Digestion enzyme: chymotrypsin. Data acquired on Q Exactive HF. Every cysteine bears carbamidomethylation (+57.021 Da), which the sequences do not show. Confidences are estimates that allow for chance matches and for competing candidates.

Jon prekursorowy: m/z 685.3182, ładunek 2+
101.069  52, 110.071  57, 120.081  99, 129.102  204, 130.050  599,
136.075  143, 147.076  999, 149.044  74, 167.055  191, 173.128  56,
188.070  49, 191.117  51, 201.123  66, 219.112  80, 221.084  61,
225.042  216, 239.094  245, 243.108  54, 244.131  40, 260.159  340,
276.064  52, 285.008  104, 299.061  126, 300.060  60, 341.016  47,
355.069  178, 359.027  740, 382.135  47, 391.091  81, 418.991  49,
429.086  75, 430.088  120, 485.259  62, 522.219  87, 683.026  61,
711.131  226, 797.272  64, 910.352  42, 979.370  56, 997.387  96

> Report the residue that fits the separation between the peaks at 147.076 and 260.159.
The step is 113.083; leucine or isoleucine (L/I) has residue mass 113.084 and matches it.

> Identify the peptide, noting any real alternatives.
{"YDKDCDLSIIQ": "secure"}

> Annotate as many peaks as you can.
Imm-Q (101.069), y(1)-NH3 (130.050), Imm-Y (136.075), y(1) (147.076), internal-LS-CO (173.128), internal-LS (201.123), y(2) (260.159), internal-DC (276.064), internal-DCD (391.091), b(4) (522.219), b(6) (797.272), b(7) (910.352), b(8)-H2O (979.370), b(8) (997.387)

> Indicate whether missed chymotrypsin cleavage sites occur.
Yes: after Y1 and L7 (2 in all).

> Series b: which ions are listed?
b4, b6, b7 and b8.

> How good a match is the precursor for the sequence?
Referenced to the computed m/z of 685.3188, the error is -0.9 ppm.